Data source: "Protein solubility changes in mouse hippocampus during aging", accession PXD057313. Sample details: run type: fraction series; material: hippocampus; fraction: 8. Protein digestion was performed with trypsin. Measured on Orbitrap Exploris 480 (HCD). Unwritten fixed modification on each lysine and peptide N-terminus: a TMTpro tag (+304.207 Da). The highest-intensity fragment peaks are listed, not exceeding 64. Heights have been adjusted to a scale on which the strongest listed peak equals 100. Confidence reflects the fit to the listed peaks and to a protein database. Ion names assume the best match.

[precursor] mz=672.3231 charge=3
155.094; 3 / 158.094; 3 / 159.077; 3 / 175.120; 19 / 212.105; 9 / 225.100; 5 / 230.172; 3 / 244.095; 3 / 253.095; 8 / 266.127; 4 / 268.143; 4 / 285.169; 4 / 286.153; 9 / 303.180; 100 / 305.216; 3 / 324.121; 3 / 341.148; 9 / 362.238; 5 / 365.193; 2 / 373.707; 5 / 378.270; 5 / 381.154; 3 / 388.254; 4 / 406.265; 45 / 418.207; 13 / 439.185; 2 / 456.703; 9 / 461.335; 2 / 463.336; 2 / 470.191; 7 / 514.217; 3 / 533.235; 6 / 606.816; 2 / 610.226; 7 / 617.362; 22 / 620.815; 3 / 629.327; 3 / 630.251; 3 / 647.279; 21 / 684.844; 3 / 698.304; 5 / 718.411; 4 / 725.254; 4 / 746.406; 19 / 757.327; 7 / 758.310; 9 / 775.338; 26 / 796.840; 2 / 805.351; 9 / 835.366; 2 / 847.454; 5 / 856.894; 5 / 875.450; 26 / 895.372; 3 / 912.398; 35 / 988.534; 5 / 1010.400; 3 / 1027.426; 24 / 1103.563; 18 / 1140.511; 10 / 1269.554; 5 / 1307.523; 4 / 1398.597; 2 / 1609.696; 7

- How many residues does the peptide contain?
  Residues: 14.

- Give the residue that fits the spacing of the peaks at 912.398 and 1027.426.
  Here the gap is 115.028, a match for aspartate (D) with its residue mass of 115.027.

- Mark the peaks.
  175.120 → y1
303.180 → y2
418.207 → y3
533.235 → y4
647.279 → y5
775.338 → y6
912.398 → y7
456.703 → y7(2+)
1027.426 → y8
514.217 → y8(2+)
1140.511 → y9
1269.554 → y10
1398.597 → y11
1609.696 → y13
805.351 → y13(2+)
406.265 → b1
617.362 → b3
746.406 → b4
875.450 → b5
988.534 → b6
1103.563 → b7
620.815 → b8(2+)
684.844 → b9(2+)
856.894 → b12(2+)
158.094 → y1-NH3
285.169 → y2-H2O
286.153 → y2-NH3
630.251 → y5-NH3
757.327 → y6-H2O
758.310 → y6-NH3
895.372 → y7-NH3
1010.400 → y8-NH3
796.840 → y13-NH3(2+)
378.270 → a1
718.411 → a4
847.454 → a5
212.105 → int PN
225.100 → int DH-CO
244.095 → int NE
253.095 → int DH
266.127 → int HQ
341.148 → int PNE
381.154 → int DHQ
470.191 → int PNEE
698.304 → int PNEEID
305.216 → tag ion

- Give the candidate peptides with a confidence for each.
  1. TPNEEIDHQNDDQR (0.99)

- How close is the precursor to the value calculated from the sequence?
  The calculated m/z equals 672.3177; accordingly, the error equals +8.0 ppm.

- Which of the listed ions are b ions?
  b1, b3, b4, b5, b6, b7, b8, b9 and b12.

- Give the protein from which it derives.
  Dedicator of cytokinesis protein 7 (Dock7, Q8R1A4), residues 214 to 227.

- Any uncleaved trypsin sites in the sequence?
  No site was missed.